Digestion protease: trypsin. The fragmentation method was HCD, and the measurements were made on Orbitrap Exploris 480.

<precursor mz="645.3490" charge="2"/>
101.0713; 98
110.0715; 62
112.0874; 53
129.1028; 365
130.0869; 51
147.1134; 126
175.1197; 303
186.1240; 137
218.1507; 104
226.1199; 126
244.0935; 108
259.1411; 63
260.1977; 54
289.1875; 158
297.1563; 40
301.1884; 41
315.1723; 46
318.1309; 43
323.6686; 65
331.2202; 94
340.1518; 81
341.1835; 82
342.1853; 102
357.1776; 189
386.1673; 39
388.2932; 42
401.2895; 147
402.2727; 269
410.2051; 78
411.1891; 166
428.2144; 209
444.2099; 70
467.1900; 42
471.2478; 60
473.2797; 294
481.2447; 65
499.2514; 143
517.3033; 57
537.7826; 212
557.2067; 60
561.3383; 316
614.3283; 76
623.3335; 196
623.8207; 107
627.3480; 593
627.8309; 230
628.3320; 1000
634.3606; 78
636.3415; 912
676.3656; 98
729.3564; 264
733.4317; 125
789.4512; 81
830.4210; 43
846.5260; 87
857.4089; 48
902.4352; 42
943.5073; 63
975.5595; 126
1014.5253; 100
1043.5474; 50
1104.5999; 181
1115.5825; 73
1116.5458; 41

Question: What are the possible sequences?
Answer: QTDRLDTLATR, 0.99

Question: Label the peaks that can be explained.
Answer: 175.1197 = y1; 561.3383 = y5; 676.3656 = y6; 789.4512 = y7; 473.2797 = y8(2+); 614.3283 = b5; 729.3564 = b6; 1014.5253 = b9; 1115.5825 = b10; 259.1411 = y2-NH3; 1043.5474 = y9-NH3; 499.2514 = b9-NH3(2+); 101.0713 = a1; 636.3415 = p-H2O(2+); 112.0874 = imm R-NH3

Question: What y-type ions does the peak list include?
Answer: y1, y5, y6, y7 and y8.

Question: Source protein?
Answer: Heme exporter protein C (ccmC, Q72D82, Nitratidesulfovibrio vulgaris), residues 211 to 221.